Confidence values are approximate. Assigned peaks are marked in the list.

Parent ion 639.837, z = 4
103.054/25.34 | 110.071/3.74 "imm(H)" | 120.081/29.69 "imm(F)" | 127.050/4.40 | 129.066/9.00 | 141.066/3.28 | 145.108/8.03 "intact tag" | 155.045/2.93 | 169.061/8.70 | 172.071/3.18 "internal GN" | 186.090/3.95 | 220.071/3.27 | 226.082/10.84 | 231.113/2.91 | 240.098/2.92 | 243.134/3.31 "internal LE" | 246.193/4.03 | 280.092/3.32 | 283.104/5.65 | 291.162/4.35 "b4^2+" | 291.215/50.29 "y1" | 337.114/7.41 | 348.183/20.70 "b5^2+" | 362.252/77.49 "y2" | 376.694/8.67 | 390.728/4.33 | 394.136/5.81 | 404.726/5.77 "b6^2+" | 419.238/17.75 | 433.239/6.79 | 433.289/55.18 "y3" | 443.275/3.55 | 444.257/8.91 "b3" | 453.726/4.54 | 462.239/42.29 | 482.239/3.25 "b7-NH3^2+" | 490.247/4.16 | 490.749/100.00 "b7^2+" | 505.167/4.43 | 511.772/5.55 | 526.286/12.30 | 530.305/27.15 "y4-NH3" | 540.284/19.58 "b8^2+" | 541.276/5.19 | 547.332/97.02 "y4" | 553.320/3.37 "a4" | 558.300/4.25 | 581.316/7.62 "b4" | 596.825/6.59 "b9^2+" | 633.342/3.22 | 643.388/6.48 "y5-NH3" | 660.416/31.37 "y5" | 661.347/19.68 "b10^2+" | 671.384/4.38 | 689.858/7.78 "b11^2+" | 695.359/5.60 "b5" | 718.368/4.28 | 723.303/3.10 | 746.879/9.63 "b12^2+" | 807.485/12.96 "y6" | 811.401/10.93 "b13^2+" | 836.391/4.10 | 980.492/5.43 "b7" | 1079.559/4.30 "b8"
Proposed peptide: [iTRAQ4plex]-LGEHNID[Carbamidomethyl]VLEGNEQFINAAK[iTRAQ4plex]
How sure: medium, 75%
Neutral mass: 2555.319 Da

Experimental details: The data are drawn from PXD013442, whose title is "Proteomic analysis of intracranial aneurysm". Derived from Homo sapiens. Sample conditions: material: brain vessel tissue; groups in itraq mix: control and three intracranial aneurysm subgroups (pooled). The peptides come from proteins digested with trypsin. Fragmentation: HCD; instrument: LTQ Orbitrap.